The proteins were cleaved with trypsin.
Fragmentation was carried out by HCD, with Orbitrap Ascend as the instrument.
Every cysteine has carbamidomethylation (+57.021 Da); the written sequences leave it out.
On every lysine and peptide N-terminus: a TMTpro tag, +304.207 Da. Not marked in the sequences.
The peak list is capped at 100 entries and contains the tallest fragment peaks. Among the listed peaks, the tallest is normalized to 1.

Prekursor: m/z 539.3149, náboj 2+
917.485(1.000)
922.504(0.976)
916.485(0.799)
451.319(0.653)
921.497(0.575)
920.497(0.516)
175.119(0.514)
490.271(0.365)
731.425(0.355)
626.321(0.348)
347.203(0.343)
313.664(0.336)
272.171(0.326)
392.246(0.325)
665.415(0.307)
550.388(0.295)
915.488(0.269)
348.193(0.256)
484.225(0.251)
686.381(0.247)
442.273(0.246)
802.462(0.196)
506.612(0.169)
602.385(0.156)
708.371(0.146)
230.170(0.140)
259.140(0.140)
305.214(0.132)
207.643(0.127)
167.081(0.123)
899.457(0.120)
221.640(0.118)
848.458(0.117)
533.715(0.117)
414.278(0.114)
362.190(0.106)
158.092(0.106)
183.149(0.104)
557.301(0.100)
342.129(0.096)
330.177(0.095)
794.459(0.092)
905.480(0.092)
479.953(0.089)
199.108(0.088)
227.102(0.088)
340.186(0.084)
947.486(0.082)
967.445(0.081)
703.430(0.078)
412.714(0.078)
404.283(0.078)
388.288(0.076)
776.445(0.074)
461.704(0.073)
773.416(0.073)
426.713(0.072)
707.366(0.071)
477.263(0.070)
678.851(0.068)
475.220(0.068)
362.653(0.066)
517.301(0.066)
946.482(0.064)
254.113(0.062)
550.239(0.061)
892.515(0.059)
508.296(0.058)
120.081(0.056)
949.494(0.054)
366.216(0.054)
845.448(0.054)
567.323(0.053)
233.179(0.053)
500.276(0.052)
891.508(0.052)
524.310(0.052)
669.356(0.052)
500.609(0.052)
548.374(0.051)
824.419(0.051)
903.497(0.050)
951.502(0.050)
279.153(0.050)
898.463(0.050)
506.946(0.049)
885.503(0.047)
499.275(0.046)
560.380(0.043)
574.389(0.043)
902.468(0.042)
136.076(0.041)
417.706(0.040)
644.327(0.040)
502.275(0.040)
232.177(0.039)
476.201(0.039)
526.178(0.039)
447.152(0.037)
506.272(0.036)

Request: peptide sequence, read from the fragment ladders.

The precursor ion at m/z 539.3149 carries charge 2+, so its neutral mass is 1076.615 Da.

Series: y; read from: C-terminus; start: water plus a proton (19.018):
y1 175.119: +156.101 = R
y3 347.203: +172.084 = maybe A + T; order not shown
y ion 686.381: +339.178 = a gap, left open
Whole peptide (MH+) minus the last y ion: 391.24 = S with the terminal +304.21

The b series is read from the N-terminus and starts from a proton (1.007):
b1 392.246: +391.239 = S with the terminal +304.21
b3 602.385: +210.139 = maybe L/I + P; order not shown
b4 731.425: +129.040 = E
b5 802.462: +71.037 = A
MH+ - H2O - last b ion: 257.15 = maybe R + T; order not shown

Given the precursor mass, the b ion at 802.462 and the y ion at 175.119 break bonds that are 101.05 apart: T

These steps get as far as S[gap 210.139]EATR, leaving the gaps open.

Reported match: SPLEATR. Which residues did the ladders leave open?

210.139: PL, 210.137 by calculation
The whole peptide comes to 1076.615 Da, against 1076.615 measured.

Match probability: 95%
Matched peaks: 158.092: y1-NH3 | 175.119: y1 | 259.140: y2-NH3 | 305.214: tag ion | 330.177: y3-NH3 | 347.203: y3 | 392.246: b1 | 574.389: a3 | 602.385: b3 | 669.356: y6-NH3 | 686.381: y6 | 703.430: a4 | 731.425: b4 | 802.462: b5 | 885.503: b6-H2O